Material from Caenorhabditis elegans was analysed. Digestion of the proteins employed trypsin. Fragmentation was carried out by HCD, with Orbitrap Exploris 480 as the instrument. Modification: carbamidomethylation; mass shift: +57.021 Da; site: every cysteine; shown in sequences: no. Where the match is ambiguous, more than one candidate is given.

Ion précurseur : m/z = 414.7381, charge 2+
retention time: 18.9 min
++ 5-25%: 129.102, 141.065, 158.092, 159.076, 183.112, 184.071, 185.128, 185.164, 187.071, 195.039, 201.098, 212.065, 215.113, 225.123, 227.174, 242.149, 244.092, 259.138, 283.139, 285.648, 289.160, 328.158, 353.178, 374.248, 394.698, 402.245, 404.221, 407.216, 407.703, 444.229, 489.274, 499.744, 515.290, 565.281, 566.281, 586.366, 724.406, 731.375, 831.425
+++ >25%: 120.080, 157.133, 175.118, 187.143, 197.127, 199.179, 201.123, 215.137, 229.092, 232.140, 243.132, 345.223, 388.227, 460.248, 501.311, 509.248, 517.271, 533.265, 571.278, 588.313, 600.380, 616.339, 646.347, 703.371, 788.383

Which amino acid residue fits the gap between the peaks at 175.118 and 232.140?
Gap: 57.022 | Match: glycine (G) | Residue mass: 57.021

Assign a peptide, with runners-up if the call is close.
NNVIGVGR (prob. 99%)

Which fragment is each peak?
{"y5+": 501.311, "y4+": 388.227, "b2+": 229.092, "y2+": 232.140, "y1+": 175.118, "y6+": 600.380, "b3+": 328.158, "b2-NH3+": 212.065, "y2-NH3+": 215.113, "y1-NH3+": 158.092, "a2+": 201.098}

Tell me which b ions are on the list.
b2 and b3.